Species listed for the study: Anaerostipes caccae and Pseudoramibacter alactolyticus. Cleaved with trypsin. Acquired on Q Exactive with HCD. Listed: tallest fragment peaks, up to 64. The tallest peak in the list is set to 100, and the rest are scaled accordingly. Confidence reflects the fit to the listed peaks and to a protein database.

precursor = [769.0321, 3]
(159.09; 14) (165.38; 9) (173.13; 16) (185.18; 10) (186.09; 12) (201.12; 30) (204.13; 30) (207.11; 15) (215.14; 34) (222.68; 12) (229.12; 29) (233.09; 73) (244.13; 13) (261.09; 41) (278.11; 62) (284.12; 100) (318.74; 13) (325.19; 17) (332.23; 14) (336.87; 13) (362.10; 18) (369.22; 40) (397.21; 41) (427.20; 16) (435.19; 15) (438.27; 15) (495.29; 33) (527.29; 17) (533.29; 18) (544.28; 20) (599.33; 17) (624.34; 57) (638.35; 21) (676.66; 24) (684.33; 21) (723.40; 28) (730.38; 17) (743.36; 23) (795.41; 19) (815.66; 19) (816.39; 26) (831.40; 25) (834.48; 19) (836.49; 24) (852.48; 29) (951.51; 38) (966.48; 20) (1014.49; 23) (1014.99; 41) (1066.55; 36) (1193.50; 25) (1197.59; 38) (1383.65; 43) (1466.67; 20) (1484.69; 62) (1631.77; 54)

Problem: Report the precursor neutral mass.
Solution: Multiplying (m/z − 1.00728) by 3 gives a neutral mass of 2304.074 Da.

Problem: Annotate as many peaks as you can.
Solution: 204.13 (y2); 332.23 (y3); 495.29 (y4); 624.34 (y5); 723.40 (y6); 836.49 (y7); 951.51 (y8); 1066.55 (y9); 1197.59 (y10); 1383.65 (y12); 1484.69 (y13); 1631.77 (y14); 816.39 (y14 2+); 1014.49 (y18 2+); 676.66 (y18 3+); 278.11 (b2); 261.09 (b2-NH3); 201.12 (DI-CO internal); 229.12 (DI internal); 284.12 (PAD internal); 362.10 (MDD internal); 397.21 (PADI internal); 435.19 (FTGE internal); 544.28 (PADIF internal); 1014.99 (y18 2+ isotope)

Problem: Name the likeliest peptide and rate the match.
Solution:
1. YNPADIFTGEMDDLVEYKGK: 0.99